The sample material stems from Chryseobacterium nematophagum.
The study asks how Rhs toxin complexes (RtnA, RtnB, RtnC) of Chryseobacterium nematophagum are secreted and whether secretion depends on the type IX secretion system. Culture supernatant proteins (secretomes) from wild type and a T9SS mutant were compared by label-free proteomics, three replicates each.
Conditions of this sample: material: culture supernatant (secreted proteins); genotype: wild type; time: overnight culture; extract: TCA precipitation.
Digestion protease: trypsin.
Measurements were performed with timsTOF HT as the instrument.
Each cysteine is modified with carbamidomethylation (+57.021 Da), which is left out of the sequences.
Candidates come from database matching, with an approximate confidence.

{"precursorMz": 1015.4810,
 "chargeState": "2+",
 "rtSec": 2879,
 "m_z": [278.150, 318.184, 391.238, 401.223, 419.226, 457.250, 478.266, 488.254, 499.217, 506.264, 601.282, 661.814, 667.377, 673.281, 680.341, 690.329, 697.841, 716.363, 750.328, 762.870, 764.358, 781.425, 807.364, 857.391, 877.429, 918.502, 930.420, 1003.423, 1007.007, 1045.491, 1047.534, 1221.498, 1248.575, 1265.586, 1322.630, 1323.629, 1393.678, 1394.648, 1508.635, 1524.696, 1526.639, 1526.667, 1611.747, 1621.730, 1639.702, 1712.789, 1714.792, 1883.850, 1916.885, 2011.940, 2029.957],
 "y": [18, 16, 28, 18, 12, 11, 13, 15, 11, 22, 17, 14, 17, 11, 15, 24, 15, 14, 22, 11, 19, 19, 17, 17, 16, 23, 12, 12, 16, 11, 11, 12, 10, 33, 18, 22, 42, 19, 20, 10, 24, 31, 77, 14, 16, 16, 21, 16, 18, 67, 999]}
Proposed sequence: LGFTSMAGSMEHNYLIMK 0.99
Modifications: none
Chemical formula: C89H140N22O26S3
Precursor error: +0.2 ppm
Intensity explained: 81%
Bonds covered: 16 of 17
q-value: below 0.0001
From protein: VOC family protein (D1632_08855, A0A3M7LAB3)
Location: 25-42
Species: Chryseobacterium nematophagum
Precursor neutral mass: 2028.947 Da
Order taken from the database: S9-M10
Interpreted peaks:
precursor 2029.96
y14 1611.75
y12 1393.68
y10 1265.59
y3 391.24
b14 1526.64
b7-H2O 690.33
y7 918.50
y11 M+1 1323.63
b5 506.26
b14-H2O 1508.64
y6 781.43
b4-H2O 401.22
y17 1916.89
y11 1322.63
y2 278.15
y5 667.38
b17 1883.85
b3 318.18
b15 1639.70
y15 1712.79
b5-H2O 488.25
y11++ 661.81
b15-H2O 1621.73
a5 478.27
y16++ 930.42
b4 419.23
b13-H2O++ 673.28
y8 1047.53
y10-NH3 1248.58
y13 1524.70